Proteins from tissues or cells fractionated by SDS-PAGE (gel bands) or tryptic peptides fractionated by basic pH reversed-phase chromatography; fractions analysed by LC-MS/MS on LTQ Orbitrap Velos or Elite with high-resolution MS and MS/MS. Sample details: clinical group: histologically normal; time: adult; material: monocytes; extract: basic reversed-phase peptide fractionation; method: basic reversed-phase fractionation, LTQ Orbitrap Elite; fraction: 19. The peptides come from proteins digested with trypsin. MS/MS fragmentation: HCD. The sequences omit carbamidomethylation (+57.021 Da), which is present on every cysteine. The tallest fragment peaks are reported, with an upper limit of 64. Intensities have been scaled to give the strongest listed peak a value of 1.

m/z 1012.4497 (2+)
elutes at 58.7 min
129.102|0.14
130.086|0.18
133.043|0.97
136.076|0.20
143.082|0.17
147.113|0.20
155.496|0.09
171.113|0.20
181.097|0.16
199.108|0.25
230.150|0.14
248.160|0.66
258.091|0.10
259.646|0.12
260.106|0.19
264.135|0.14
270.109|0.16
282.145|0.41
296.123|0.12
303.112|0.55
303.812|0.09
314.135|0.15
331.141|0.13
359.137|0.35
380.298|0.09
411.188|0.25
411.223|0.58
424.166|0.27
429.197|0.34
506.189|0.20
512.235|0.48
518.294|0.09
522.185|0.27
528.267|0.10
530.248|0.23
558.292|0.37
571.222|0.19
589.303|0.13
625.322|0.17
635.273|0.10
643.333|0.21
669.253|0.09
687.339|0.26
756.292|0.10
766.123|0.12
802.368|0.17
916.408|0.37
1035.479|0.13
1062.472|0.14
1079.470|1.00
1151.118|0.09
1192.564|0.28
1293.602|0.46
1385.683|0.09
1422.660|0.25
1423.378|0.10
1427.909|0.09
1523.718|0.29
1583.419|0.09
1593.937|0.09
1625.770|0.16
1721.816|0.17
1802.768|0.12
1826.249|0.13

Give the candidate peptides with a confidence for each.
1. [Carbamyl]-VCPTTETIYNDEFYTK (0.99)

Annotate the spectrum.
129.102 = y(1)-H2O, 130.086 = y(1)-NH3, 133.043 = Imm-C(cam), 136.076 = Imm-Y, 143.082 = b(1), 147.113 = y(1), 171.113 = int PT-CO, 181.097 = int PT-H2O, 199.108 = int PT, 230.150 = y(2)-H2O, 248.160 = y(2), 258.091 = int CP, 303.112 = b(2), 359.137 = int CPT, 411.223 = y(3), 429.197 = int PTTE, 506.189 = int NDEF, 522.185 = int YNDE, 530.248 = int PTTET, 558.292 = y(4), 643.333 = int PTTETI, 687.339 = y(5), 802.368 = y(6), 916.408 = y(7), 1079.470 = y(8), 1192.564 = y(9), 1293.602 = y(10), 1422.660 = y(11), 1523.718 = y(12), 1721.816 = y(14)